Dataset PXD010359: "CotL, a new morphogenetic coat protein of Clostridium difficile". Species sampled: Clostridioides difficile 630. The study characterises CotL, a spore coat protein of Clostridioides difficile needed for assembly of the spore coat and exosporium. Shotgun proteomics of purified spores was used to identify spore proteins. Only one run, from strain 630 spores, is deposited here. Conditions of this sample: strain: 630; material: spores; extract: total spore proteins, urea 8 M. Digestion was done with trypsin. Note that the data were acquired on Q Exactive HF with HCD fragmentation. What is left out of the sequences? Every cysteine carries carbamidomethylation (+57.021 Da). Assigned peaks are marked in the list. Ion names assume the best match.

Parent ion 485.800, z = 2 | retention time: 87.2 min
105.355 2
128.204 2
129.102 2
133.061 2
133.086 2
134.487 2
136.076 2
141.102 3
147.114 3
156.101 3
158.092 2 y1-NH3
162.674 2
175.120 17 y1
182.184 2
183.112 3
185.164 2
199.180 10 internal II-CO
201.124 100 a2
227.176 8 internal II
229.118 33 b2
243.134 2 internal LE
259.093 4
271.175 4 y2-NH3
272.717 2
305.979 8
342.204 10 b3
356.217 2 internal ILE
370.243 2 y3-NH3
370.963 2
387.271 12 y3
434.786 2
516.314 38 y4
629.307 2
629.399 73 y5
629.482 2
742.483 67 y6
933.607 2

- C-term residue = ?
  Arginine, R.

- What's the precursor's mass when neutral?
  Neutral mass = 2 × (m/z − 1.00728) = 969.585 Da.

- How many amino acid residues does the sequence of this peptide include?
  The peptide is 8 residues long.

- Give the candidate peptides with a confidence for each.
  DIILEVLR
P(correct): 0.99